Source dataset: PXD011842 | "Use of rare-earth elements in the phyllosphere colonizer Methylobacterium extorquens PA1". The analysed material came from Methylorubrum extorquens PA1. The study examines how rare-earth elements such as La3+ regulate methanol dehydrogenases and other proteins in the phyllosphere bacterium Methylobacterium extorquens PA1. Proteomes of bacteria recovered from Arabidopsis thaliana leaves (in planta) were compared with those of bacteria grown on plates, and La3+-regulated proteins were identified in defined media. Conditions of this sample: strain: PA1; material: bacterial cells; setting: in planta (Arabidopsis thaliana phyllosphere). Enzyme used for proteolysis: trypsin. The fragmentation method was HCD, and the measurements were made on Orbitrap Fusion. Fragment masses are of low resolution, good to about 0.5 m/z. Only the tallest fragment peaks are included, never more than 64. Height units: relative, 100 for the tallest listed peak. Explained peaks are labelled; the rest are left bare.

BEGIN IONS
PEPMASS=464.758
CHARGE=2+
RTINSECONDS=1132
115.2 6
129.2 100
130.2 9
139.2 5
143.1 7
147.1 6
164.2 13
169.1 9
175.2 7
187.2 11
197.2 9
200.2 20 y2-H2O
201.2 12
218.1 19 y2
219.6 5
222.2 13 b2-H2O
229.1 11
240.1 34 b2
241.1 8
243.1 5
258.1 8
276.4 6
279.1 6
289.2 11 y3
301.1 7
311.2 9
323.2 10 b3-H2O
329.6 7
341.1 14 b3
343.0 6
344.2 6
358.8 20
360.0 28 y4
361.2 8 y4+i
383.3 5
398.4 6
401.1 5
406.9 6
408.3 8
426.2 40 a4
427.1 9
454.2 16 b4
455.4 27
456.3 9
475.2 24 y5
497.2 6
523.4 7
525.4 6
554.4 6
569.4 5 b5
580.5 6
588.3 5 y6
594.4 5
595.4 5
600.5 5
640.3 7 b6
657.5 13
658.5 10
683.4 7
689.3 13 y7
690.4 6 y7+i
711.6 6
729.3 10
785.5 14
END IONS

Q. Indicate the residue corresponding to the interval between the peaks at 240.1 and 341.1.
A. For a gap of 101.0, the match is threonine (T), with residue mass 101.0.

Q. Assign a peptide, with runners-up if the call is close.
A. (pyro)-QKTLDAAKA
ID confidence: high
Runners-up: none

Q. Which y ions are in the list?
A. y2, y3, y4, y5, y6 and y7.